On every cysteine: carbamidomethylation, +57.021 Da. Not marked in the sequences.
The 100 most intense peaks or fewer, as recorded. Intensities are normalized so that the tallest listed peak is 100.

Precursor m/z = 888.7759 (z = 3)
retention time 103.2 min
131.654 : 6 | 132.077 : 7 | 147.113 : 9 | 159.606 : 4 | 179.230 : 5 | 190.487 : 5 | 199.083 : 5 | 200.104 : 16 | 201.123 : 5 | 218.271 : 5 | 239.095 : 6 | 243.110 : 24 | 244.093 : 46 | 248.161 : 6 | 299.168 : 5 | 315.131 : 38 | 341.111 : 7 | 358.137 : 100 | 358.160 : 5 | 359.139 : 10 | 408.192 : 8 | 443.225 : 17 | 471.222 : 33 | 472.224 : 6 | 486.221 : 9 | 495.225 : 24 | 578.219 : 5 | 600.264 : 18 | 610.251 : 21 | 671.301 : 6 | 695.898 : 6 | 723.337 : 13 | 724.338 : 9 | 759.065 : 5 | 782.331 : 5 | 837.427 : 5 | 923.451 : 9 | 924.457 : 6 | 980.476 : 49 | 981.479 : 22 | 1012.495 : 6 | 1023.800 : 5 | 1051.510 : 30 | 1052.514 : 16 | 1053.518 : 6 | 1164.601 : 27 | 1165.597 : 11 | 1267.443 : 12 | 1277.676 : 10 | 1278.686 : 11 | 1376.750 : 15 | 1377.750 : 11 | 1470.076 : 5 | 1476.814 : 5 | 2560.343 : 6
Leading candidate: (carb)-AQDIEAGDGTTSVVIIAGSLLDSCTK
ID confidence: strong
Modified residues: carbamylation on the N-terminus; Chemical formula: C110H186N30O44S; Calculated monoisotopic mass: 2663.2960 Da; Precursor mass error: +3.7 ppm; Share of listed intensity explained: 78%; Protein: T-complex protein 1 subunit delta (CCT4, P50991); Protein positions: 97-122; Species: Homo sapiens; Precursor neutral mass: 2663.306 Da; Order not fixed by the main ion series: A1-Q2, G7-V13, S19-L20
Assignments: y1 147.113, int. SL 201.123, b2 243.110, int. QD 244.093, y2 248.161, b3-17 341.111, b3 358.137, int. DIE 358.160, b3 iso1 359.139, y3 408.192, a4 443.225, b4 471.222, b4 iso1 472.224, int. QDIE 486.221, y4 495.225, b5 600.264, y5 610.251, b6 671.301, y6 723.337, y6 iso1 724.338, y8 923.451, y8 iso1 924.457, y9 980.476, y9 iso1 981.479, y10 1051.510, y10 iso1 1052.514, y10 iso2 1053.518, y11 1164.601, y11 iso1 1165.597, y12 1277.676, y12 iso1 1278.686, y13 1376.750, y13 iso1 1377.750

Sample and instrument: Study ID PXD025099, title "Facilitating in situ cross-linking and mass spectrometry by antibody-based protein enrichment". Taxonomy: Homo sapiens. Recorded for this sample: treatment: no cross-linker; extract: anti-CCT antibody immunoprecipitation. Proteins were digested with trypsin. Instrument = Q Exactive HF; fragmentation = HCD.